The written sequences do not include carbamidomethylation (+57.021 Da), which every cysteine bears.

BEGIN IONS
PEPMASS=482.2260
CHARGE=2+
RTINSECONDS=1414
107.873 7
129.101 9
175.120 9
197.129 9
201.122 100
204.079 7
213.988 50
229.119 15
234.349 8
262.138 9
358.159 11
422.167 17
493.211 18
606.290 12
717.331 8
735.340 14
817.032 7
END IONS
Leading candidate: DLELACDK (confidence 99%)
Mods: only the fixed ones; Elemental formula: C39H66N10O16S; Calculated monoisotopic mass: 962.4379 Da; Precursor error: -0.5 ppm; Share of listed intensity explained: 69%; From protein: Putative acyl-[acyl-carrier-protein] desaturase DesA1 (desA1, P9WNZ7); Position in protein: 295-302; Observed mass: 962.437 Da
Explained peaks:
| m/z | ion |
|---|---|
| 262.14 | y2 |
| 422.17 | y3 |
| 493.21 | y4 |
| 606.29 | y5 |
| 735.34 | y6 |
| 229.12 | b2 |
| 358.16 | b3 |
| 129.10 | y1-18 |
| 717.33 | y6-18 |
| 201.12 | a2 |

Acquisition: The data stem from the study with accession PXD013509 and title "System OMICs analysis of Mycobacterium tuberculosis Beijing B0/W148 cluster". Sample origin: Mycobacterium tuberculosis. Sample details: material: cells; medium: Middlebrook 7H9 with OADC; extract: whole-cell lysate, in-gel trypsin digest. The proteins underwent trypsin digestion. Instrument | Q Exactive.